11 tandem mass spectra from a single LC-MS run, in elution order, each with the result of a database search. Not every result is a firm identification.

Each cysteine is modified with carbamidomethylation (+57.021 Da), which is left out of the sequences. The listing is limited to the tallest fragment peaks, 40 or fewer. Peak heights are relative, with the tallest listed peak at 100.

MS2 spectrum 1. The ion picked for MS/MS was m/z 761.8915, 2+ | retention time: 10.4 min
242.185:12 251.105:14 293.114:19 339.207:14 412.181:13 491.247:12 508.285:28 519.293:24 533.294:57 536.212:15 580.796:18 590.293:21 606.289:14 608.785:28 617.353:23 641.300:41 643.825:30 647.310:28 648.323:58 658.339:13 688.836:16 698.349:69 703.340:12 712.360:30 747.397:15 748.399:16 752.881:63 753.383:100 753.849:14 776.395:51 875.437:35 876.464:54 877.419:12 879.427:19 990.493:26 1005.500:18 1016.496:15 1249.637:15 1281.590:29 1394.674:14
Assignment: KINYEQVDKEEK, 99%
Ions assigned:
242.185 12 b2
251.105 14 none
293.114 19 internal YE
339.207 14 b3-17
412.181 13 none
491.247 12 none
508.285 28 none
519.293 24 b4
533.294 57 y4
536.212 15 none
580.796 18 none
590.293 21 none
606.289 14 none
608.785 28 none
617.353 23 none
641.300 41 y10^2
643.825 30 none
647.310 28 none
648.323 58 b5
658.339 13 none
688.836 16 b11^2
698.349 69 none
703.340 12 none
712.360 30 none
747.397 15 y6
748.399 16 a6
752.881 63 parent-18^2
753.383 100 parent-17^2
753.849 14 none
776.395 51 b6
875.437 35 y7
876.464 54 none
877.419 12 none
879.427 19 none
990.493 26 b8
1005.500 18 none
1016.496 15 none
1249.637 15 none
1281.590 29 y10
1394.674 14 y11

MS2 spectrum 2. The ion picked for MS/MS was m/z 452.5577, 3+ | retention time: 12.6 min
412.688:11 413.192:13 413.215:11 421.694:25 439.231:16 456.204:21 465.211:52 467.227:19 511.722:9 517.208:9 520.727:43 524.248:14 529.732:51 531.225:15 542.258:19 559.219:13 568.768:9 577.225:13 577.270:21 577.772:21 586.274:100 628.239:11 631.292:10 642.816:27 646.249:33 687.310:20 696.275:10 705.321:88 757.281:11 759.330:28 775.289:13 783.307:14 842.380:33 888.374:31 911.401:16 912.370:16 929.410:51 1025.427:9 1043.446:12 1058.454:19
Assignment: ALLESHYEEHK, 65%; AILESHYEEHK, 30%
Ions assigned for the leading candidate:
412.688 11 y6-18^2
413.192 13 none
413.215 11 y3
421.694 25 y6^2
439.231 16 none
456.204 21 y7-18^2
465.211 52 y7^2
467.227 19 internal LESH
511.722 9 none
517.208 9 internal ESHY
520.727 43 y8-18^2
524.248 14 y4-18
529.732 51 y8^2
531.225 15 none
542.258 19 y4
559.219 13 internal HYEE
568.768 9 none
577.225 13 none
577.270 21 y9-18^2
577.772 21 y9-18^2 13C
586.274 100 y9^2
628.239 11 none
631.292 10 none
642.816 27 y10^2
646.249 33 none
687.310 20 y5-18
696.275 10 none
705.321 88 y5
757.281 11 none
759.330 28 none
775.289 13 none
783.307 14 none
842.380 33 y6
888.374 31 none
911.401 16 y7-18
912.370 16 none
929.410 51 y7
1025.427 9 none
1043.446 12 none
1058.454 19 y8

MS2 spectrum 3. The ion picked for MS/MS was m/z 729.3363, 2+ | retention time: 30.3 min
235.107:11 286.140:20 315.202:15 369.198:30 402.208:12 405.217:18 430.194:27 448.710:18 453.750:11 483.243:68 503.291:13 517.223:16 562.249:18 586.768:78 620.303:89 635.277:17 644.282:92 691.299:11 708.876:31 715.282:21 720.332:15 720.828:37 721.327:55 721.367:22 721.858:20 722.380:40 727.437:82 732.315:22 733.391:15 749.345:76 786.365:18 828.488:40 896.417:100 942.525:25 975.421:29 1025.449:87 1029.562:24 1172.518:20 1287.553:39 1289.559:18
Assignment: GIDFEFEHNGHR, 99%
Ions assigned:
235.107 11 none
286.140 20 b3
315.202 15 none
369.198 30 y3
402.208 12 none
405.217 18 none
430.194 27 none
448.710 18 y7^2
453.750 11 none
483.243 68 y4
503.291 13 none
517.223 16 none
562.249 18 b5
586.768 78 y9^2
620.303 89 y5
635.277 17 y10-18^2
644.282 92 y10^2
691.299 11 none
708.876 31 none
715.282 21 none
720.332 15 parent-18^2
720.828 37 parent-17^2
721.327 55 parent-17^2 13C
721.367 22 none
721.858 20 none
722.380 40 none
727.437 82 none
732.315 22 y6-17
733.391 15 none
749.345 76 y6
786.365 18 none
828.488 40 none
896.417 100 y7
942.525 25 none
975.421 29 b8
1025.449 87 y8
1029.562 24 none
1172.518 20 y9
1287.553 39 y10
1289.559 18 none

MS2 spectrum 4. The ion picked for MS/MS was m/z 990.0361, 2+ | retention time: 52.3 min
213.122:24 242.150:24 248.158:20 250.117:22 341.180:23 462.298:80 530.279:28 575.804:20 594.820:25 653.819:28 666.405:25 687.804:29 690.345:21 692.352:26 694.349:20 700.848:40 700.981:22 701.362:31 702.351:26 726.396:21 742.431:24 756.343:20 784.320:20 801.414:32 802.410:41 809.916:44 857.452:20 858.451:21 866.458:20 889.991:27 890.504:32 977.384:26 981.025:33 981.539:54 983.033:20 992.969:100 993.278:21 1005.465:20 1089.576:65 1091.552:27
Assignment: SIQLGSRPSYPMTVTITK, 90%
Ions assigned:
213.122 24 none
242.150 24 internal IQ
248.158 20 y2
250.117 22 none
341.180 23 none
462.298 80 y4
530.279 28 none
575.804 20 none
594.820 25 none
653.819 28 none
666.405 25 none
687.804 29 none
690.345 21 none
692.352 26 none
694.349 20 none
700.848 40 b13-18^2
700.981 22 none
701.362 31 none
702.351 26 none
726.396 21 none
742.431 24 b7
756.343 20 none
784.320 20 none
801.414 32 b15-17^2
802.410 41 none
809.916 44 b15^2
857.452 20 b16-18^2
858.451 21 none
866.458 20 b16^2
889.991 27 y16^2
890.504 32 y8
977.384 26 none
981.025 33 parent-18^2
981.539 54 parent-17^2
983.033 20 none
992.969 100 none
993.278 21 none
1005.465 20 none
1089.576 65 b10
1091.552 27 none

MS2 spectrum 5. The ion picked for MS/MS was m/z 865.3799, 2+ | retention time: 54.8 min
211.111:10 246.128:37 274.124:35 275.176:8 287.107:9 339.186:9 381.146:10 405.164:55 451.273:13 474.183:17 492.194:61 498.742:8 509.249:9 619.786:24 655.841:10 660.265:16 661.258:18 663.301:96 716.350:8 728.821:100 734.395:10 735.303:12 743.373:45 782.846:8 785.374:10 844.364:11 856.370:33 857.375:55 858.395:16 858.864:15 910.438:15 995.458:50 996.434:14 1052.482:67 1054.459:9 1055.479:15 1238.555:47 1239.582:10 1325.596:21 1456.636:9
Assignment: CLMSWGHDEYLYR, 99%
Ions assigned:
211.111 10 none
246.128 37 a2
274.124 35 b2
275.176 8 none
287.107 9 none
339.186 9 none
381.146 10 none
405.164 55 b3
451.273 13 y3
474.183 17 b4-18
492.194 61 b4
498.742 8 none
509.249 9 none
619.786 24 y9^2
655.841 10 none
660.265 16 b5-18
661.258 18 none
663.301 96 y10^2
716.350 8 none
728.821 100 y11^2
734.395 10 none
735.303 12 b6
743.373 45 y5
782.846 8 none
785.374 10 y12^2
844.364 11 none
856.370 33 parent-18^2
857.375 55 none
858.395 16 y6
858.864 15 none
910.438 15 none
995.458 50 y7
996.434 14 none
1052.482 67 y8
1054.459 9 none
1055.479 15 none
1238.555 47 y9
1239.582 10 none
1325.596 21 y10
1456.636 9 y11

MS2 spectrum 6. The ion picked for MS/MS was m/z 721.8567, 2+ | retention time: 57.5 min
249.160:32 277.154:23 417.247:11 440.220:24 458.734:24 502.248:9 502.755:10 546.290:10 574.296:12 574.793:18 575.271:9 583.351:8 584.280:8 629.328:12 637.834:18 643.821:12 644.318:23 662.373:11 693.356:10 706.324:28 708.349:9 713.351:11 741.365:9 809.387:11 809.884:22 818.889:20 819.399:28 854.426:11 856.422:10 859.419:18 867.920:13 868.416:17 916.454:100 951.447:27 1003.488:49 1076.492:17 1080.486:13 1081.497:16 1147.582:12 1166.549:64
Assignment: YIYSPICEIER, 65%; YIYSPICELER, 30%
Ions assigned for the leading candidate:
249.160 32 a2
277.154 23 b2
417.247 11 y3
440.220 24 b3
458.734 24 y7^2
502.248 9 y8^2
502.755 10 none
546.290 10 y4
574.296 12 none
574.793 18 none
575.271 9 y9-17^2
583.351 8 none
584.280 8 none
629.328 12 none
637.834 18 none
643.821 12 none
644.318 23 none
662.373 11 none
693.356 10 none
706.324 28 y5
708.349 9 none
713.351 11 parent-17^2
741.365 9 none
809.387 11 none
809.884 22 none
818.889 20 none
819.399 28 y6
854.426 11 none
856.422 10 none
859.419 18 none
867.920 13 none
868.416 17 none
916.454 100 y7
951.447 27 none
1003.488 49 y8
1076.492 17 none
1080.486 13 none
1081.497 16 none
1147.582 12 none
1166.549 64 y9

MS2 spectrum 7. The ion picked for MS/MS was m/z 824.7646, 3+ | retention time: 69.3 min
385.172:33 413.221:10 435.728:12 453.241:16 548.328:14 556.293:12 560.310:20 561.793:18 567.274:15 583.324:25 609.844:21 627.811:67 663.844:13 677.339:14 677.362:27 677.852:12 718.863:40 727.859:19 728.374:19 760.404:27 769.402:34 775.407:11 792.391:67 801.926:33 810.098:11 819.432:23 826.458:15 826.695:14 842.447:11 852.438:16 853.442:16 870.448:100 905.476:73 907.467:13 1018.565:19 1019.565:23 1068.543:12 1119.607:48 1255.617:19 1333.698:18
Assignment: KEQFATLSYATLRCGGRICIK, 60%
Ions assigned:
385.172 33 none
413.221 10 none
435.728 12 none
453.241 16 b8^2
548.328 14 none
556.293 12 none
560.310 20 y9^2
561.793 18 none
567.274 15 none
583.324 25 none
609.844 21 none
627.811 67 none
663.844 13 none
677.339 14 none
677.362 27 b12^2
677.852 12 none
718.863 40 none
727.859 19 none
728.374 19 none
760.404 27 none
769.402 34 none
775.407 11 y13-18^2
792.391 67 none
801.926 33 none
810.098 11 none
819.432 23 y14-17^2
826.458 15 none
826.695 14 none
842.447 11 none
852.438 16 none
853.442 16 none
870.448 100 none
905.476 73 b8
907.467 13 none
1018.565 19 none
1019.565 23 none
1068.543 12 b9
1119.607 48 y9
1255.617 19 none
1333.698 18 none

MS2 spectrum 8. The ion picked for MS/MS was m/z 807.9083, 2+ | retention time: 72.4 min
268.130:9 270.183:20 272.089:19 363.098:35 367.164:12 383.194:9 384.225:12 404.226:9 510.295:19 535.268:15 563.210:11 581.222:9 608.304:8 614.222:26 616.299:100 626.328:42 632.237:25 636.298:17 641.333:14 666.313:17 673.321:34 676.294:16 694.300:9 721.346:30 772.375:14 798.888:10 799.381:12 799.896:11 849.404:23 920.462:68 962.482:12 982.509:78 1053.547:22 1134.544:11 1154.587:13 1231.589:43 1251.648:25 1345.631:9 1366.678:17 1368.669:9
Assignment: GVINPGDLQWMTAGR, 99%
Ions assigned:
268.130 9 none
270.183 20 b3
272.089 19 none
363.098 35 none
367.164 12 none
383.194 9 internal PGDL
384.225 12 b4
404.226 9 y4
510.295 19 none
535.268 15 y5
563.210 11 none
581.222 9 none
608.304 8 none
614.222 26 none
616.299 100 y11^2
626.328 42 none
632.237 25 none
636.298 17 b7-17
641.333 14 none
666.313 17 none
673.321 34 y12^2
676.294 16 none
694.300 9 none
721.346 30 y6
772.375 14 none
798.888 10 none
799.381 12 none
799.896 11 none
849.404 23 y7
920.462 68 none
962.482 12 y8
982.509 78 none
1053.547 22 none
1134.544 11 y10
1154.587 13 none
1231.589 43 y11
1251.648 25 none
1345.631 9 y12
1366.678 17 none
1368.669 9 none
Probable co-eluting peptide: TGSYDGIPAWLYDR/2 at m/z 807.38, with b6 581.22, b7 694.30, y7 920.46, y11 1368.67

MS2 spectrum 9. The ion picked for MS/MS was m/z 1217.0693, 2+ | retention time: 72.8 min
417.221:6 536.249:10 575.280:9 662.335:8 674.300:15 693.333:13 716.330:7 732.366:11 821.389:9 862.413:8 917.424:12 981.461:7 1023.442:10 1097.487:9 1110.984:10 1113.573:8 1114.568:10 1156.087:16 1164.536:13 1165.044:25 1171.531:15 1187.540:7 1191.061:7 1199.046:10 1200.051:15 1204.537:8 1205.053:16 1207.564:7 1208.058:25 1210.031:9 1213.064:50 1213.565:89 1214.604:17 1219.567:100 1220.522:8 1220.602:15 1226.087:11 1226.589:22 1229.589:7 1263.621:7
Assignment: NVLNGYAESTTLSDFQFENQR, 90%
Ions assigned:
417.221 6 y3
536.249 10 none
575.280 9 none
662.335 8 none
674.300 15 none
693.333 13 y5
716.330 7 none
732.366 11 b7
821.389 9 y6
862.413 8 none
917.424 12 none
981.461 7 none
1023.442 10 none
1097.487 9 none
1110.984 10 none
1113.573 8 none
1114.568 10 none
1156.087 16 none
1164.536 13 none
1165.044 25 none
1171.531 15 none
1187.540 7 none
1191.061 7 none
1199.046 10 none
1200.051 15 none
1204.537 8 none
1205.053 16 none
1207.564 7 none
1208.058 25 parent-18^2
1210.031 9 none
1213.064 50 none
1213.565 89 none
1214.604 17 none
1219.567 100 none
1220.522 8 none
1220.602 15 none
1226.087 11 none
1226.589 22 none
1229.589 7 none
1263.621 7 b12

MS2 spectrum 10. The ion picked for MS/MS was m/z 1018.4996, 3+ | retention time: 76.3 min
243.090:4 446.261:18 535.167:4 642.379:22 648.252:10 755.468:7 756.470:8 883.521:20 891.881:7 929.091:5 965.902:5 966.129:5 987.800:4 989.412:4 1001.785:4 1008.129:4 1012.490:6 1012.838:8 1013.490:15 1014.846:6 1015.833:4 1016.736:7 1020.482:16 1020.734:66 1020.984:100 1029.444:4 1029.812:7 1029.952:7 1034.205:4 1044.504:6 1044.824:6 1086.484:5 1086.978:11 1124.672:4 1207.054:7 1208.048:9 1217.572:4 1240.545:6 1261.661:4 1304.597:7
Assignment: CDQMILEHNNGPIDYEQIQLPVPTTK, 90%
Ions assigned:
243.090 4 none
446.261 18 y4
535.167 4 b4
642.379 22 y6
648.252 10 b5
755.468 7 y7
756.470 8 none
883.521 20 y8
891.881 7 b15-18^2
929.091 5 none
965.902 5 none
966.129 5 none
987.800 4 none
989.412 4 none
1001.785 4 none
1008.129 4 none
1012.490 6 parent-18^3
1012.838 8 parent-17^3
1013.490 15 none
1014.846 6 none
1015.833 4 none
1016.736 7 none
1020.482 16 none
1020.734 66 none
1020.984 100 none
1029.444 4 b17^2
1029.812 7 none
1029.952 7 b17^2 13C
1034.205 4 none
1044.504 6 none
1044.824 6 none
1086.484 5 none
1086.978 11 none
1124.672 4 y10
1207.054 7 none
1208.048 9 none
1217.572 4 none
1240.545 6 none
1261.661 4 none
1304.597 7 b22^2

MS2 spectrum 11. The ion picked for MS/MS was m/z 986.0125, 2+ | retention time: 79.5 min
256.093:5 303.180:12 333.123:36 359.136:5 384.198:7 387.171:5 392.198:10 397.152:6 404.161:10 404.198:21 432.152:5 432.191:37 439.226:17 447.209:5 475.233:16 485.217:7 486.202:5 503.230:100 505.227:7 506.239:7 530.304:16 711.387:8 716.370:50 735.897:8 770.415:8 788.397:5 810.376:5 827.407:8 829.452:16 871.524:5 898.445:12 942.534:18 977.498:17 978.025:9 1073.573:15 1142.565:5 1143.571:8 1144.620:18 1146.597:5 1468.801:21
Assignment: M[+15.9949]GQVAPNLAMLIGEQVGAR, 99%
Ions assigned:
256.093 5 none
303.180 12 y3
333.123 36 b3
359.136 5 none
384.198 7 none
387.171 5 none
392.198 10 none
397.152 6 none
404.161 10 none
404.198 21 a4
432.152 5 none
432.191 37 b4
439.226 17 none
447.209 5 none
475.233 16 a5
485.217 7 b5-18
486.202 5 b5-17
503.230 100 b5
505.227 7 none
506.239 7 none
530.304 16 y5
711.387 8 none
716.370 50 y7
735.897 8 none
770.415 8 y15^2
788.397 5 none
810.376 5 b8-17
827.407 8 b8
829.452 16 y8
871.524 5 none
898.445 12 b9
942.534 18 y9
977.498 17 parent-17^2
978.025 9 none
1073.573 15 y10
1142.565 5 b11
1143.571 8 none
1144.620 18 y11
1146.597 5 none
1468.801 21 y14

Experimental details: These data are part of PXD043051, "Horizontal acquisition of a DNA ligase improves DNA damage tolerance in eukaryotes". Sample species: Adineta vaga. The sample: material: whole animal soluble protein extract. Digestion protease: trypsin. Tandem mass spectra were obtained on timsTOF Pro.